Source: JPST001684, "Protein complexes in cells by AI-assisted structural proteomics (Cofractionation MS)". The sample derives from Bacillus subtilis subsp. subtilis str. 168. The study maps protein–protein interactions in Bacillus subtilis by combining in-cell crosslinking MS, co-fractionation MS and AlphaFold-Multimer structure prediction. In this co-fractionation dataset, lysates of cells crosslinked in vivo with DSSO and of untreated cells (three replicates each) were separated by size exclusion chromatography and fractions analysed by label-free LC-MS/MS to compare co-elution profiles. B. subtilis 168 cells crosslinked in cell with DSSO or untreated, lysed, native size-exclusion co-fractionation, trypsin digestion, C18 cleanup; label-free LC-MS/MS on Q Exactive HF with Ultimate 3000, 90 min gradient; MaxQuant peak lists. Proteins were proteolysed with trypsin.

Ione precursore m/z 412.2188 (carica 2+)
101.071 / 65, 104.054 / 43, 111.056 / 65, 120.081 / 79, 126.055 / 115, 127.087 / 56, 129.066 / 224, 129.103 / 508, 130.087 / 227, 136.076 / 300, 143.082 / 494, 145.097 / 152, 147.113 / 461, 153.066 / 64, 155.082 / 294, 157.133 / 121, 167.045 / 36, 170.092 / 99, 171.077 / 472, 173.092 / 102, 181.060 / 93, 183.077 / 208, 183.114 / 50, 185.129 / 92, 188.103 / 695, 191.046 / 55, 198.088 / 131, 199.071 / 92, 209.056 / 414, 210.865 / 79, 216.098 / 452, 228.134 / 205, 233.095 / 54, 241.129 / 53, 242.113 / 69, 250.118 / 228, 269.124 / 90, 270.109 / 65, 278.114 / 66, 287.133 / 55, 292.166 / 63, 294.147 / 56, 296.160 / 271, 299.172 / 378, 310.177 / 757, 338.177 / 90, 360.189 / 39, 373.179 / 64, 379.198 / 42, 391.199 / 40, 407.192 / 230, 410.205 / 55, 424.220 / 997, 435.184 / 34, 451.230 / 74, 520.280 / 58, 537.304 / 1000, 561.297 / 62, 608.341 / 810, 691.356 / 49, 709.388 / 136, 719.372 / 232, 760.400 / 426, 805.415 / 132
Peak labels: 129.103 is y1-H2O, 130.087 is y1-NH3, 136.076 is imm(Y), 145.097 is internal-TA-CO, 147.113 is y1, 155.082 is internal-TA-H2O, 157.133 is internal-AI-CO, 173.092 is internal-TA, 185.129 is internal-AI, 188.103 is a2, 198.088 is b2-H2O, 199.071 is b2-NH3, 216.098 is b2, 228.134 is internal-IN, 250.118 is internal-NY-CO, 269.124 is b3-H2O, 270.109 is b3-NH3, 278.114 is internal-NY, 287.133 is b3, 292.166 is y2-H2O, 296.160 is y5-NH3++, 299.172 is internal-AIN, 310.177 is y2, 391.199 is internal-INY, 407.192 is y3-NH3, 424.220 is y3, 520.280 is y4-NH3, 537.304 is y4, 608.341 is y5, 709.388 is y6
Putative peptide: NTAINYK (99%)
Modifications: none
Explained intensity: 68%
Bond coverage: 6 of 6
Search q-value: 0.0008
Taxon: Bacillus subtilis
Order not fixed by the main ion series: none